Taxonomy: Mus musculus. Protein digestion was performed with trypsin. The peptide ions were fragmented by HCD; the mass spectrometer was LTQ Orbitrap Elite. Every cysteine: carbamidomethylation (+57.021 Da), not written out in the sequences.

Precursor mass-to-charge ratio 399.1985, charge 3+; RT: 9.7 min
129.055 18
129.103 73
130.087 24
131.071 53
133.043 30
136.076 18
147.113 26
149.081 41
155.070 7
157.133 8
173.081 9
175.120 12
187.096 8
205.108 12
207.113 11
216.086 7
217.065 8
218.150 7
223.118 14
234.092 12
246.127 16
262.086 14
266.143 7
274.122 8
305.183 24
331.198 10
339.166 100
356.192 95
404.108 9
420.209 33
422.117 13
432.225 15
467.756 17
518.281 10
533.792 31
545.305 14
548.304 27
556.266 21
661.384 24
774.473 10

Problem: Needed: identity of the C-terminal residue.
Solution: K = lysine.

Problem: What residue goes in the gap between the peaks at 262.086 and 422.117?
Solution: The peaks are 160.031 apart, matching cysteine (C) with carbamidomethylation with residue mass 160.031.

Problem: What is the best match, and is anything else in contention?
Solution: CTCLLKDSAK [secure, 99%]

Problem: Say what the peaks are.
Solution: 129.103 [y1-H2O], 420.209 [y4], 133.043 [a1], 548.304 [y5], 147.113 [y1], 305.183 [y3], 130.087 [y1-NH3], 661.384 [y6], 467.756 [y8^2+], 262.086 [b2], 422.117 [b3], 234.092 [a2], 774.473 [y7], 331.198 [y6^2+], 518.281 [y9^2+], 404.108 [b3-H2O], 218.150 [y2], 266.143 [y5-NH3^2+]

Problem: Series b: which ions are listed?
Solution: b2 and b3.

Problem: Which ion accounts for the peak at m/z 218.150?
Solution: m/z 218.150, ion y2, the last 2 residues (AK), charge 1+.

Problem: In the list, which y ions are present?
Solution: y1, y2, y3, y4, y5, y6, y7, y8 and y9.